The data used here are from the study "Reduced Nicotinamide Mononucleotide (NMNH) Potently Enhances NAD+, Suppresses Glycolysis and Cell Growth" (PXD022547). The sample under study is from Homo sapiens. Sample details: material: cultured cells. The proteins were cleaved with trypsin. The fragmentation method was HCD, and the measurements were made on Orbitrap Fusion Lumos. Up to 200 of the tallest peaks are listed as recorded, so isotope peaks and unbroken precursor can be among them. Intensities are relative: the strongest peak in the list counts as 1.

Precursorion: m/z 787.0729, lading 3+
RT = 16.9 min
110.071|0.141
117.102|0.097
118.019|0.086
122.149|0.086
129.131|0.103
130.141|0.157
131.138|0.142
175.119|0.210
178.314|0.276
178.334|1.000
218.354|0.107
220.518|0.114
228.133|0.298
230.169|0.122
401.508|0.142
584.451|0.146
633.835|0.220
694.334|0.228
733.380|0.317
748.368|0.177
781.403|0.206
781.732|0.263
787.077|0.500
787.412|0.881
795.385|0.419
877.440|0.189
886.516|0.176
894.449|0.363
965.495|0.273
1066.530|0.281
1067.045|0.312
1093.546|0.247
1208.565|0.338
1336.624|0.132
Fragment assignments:
mz,ion
175.12,y1
694.33,y6
795.39,y7
894.45,y8
965.50,y9
1093.55,y10
1208.57,y11
1336.62,y12
1066.53,y17^2+
228.13,b2
886.52,b6
633.84,b9^2+
733.38,b11^2+
877.44,y8-17
781.40,p-17^3+
110.07,imm(H)
230.17,intact tag
129.13,tag reporter
130.14,tag reporter
131.14,tag reporter
781.73,p-17^3+ isotope
Candidate: VQATEK[+229.1629]HQDQAVTSSAHHR 99%
Mods: a TMT 6/10/11-plex tag on K6
Calculated mass: 2358.1992 Da
Precursor error: -1.0 ppm
Intensity explained: 55%
Bond coverage: 10 of 18
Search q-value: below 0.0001
Source protein: Centrosomal protein of 170 kDa (CEP170, Q5SW79)
Position in protein: 413-431
Observed mass: 2358.197 Da